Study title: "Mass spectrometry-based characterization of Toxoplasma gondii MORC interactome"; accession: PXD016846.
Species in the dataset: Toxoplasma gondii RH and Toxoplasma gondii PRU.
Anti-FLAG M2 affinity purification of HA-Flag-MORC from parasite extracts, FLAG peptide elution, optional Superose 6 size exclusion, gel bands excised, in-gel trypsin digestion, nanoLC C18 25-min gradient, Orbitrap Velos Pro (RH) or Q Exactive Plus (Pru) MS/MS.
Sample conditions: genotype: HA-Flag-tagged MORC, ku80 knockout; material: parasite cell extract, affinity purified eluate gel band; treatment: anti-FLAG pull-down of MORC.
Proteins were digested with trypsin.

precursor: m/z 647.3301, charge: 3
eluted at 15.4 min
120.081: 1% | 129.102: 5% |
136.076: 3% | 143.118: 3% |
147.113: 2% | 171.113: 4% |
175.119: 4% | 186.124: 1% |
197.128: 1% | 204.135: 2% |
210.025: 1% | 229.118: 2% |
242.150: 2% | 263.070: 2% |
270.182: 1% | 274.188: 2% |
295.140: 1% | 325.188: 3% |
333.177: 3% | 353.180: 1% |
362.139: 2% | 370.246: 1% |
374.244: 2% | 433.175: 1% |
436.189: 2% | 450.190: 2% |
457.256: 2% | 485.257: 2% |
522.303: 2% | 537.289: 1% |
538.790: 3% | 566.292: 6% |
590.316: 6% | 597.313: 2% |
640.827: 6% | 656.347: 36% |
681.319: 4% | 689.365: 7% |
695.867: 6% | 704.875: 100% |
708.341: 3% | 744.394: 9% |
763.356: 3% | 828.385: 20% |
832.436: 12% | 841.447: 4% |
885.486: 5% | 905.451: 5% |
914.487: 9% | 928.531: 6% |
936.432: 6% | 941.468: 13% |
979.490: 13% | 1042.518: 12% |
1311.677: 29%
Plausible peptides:
#1 AVVDM(ox)PPTAELRPVDEGK: 90%
Formula: C83H138N22O29S
Matched intensity: 52%
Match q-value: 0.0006
From protein: NAD(+) synthase (glutamine-hydrolyzing) (BN1205_017020, B9Q5R8)
Location: 684-701
Observed mass: 1938.968 Da
Peaks accounted for: y1 (147.113); y2 (204.135); y3 (333.177); y8²⁺ (457.256); y12 (1311.677); y12²⁺ (656.347); y13²⁺ (704.875); b2 (171.113); b3 (270.182); y1-H2O (129.102); y2-H2O (186.124); y13-H2O²⁺ (695.867); b7-H2O (708.341); a2 (143.118); int PV (197.128); int DM(ox) (263.070); int VDM(ox) (362.139)